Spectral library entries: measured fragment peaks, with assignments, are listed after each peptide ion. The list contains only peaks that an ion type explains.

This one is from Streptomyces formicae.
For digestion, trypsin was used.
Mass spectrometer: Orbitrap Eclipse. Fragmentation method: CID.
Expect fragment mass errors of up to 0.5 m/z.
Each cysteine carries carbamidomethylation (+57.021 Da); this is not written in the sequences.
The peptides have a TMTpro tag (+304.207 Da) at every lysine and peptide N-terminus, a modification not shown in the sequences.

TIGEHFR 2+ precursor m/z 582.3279
```text
989.52:28 [b6]
842.47:18 [b5]
758.37:17 [y6]
705.44:71 [b4]
645.24:15 [y5]
573.30:100 [p-18^2]
519.29:12 [b2]
459.23:72 [y3]
406.25:14 [b1]
305.21:25 [y2-17]
```
Assignment confidence: 0.95

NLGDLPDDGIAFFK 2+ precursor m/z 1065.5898
```text
1679.86:21 [b13]
1598.87:19 [y12]
1532.71:25 [b12]
1426.79:74 [y10]
1385.64:21 [b11]
1313.71:75 [y9]
1145.53:15 [b8 isotope]
1144.52:70 [b8]
1101.66:28 [y7]
1029.69:65 [b7]
986.61:100 [y6]
817.53:56 [b5]
816.50:34 [y4]
745.45:29 [y3]
704.38:83 [b4]
598.34:18 [y2]
451.35:17 [y1]
```
Assignment confidence: 0.99

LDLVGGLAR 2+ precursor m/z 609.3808
```text
1043.67:26 [b8]
972.62:19 [b7]
859.57:24 [b6]
800.51:25 [y8]
745.37:14 [b4]
686.48:11 [y7 isotope]
685.47:100 [y7]
646.42:15 [b3]
600.39:28 [p-18^2]
572.29:8 [y6]
533.39:83 [b2]
473.19:14 [y5]
456.30:6 [y5-17]
418.29:16 [b1]
```
Assignment confidence: 0.99